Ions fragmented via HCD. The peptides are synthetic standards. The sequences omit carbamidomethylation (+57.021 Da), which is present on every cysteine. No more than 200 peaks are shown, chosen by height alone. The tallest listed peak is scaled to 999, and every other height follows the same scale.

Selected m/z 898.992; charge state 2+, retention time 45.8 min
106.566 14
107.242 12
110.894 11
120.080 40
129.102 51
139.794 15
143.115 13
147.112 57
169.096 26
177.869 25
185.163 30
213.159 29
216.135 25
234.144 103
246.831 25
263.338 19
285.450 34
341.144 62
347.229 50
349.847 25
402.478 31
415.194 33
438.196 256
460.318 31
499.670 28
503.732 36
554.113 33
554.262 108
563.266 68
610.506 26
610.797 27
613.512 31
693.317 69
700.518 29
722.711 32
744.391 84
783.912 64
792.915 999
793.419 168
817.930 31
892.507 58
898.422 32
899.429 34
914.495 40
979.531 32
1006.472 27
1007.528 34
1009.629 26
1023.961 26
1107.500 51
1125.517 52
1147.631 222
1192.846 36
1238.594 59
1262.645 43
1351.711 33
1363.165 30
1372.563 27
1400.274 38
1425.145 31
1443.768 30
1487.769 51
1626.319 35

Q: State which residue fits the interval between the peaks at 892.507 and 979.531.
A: The distance between the peaks is 87.024, which fits the residue mass of serine (S), 87.032.

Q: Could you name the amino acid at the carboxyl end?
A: Lysine, i.e. K.

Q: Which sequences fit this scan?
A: {"VIPPQDPASPSFTLLSK": "99%"}

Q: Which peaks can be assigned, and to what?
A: 147.112 -> y1, 234.144 -> y2, 347.229 -> y3, 460.318 -> y4, 892.507 -> y8, 979.531 -> y9, 1147.631 -> y11, 1262.645 -> y12, 1487.769 -> y14, 744.391 -> y14(2+), 792.915 -> y15(2+), 213.159 -> b2, 129.102 -> y1-18, 216.135 -> y2-18, 783.912 -> y15-18(2+), 185.163 -> a2, 169.096 -> int(PA), 341.144 -> int(PQD), 438.196 -> int(PPQD), 120.080 -> immonium F, 793.419 -> y15(2+) iso1

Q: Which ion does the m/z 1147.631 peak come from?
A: The peak at m/z 1147.631 is assigned to y11, which represents the last 11 residues (PASPSFTLLSK), charge 1+.

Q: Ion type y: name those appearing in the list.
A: y1, y2, y3, y4, y8, y9, y11, y12, y14 and y15.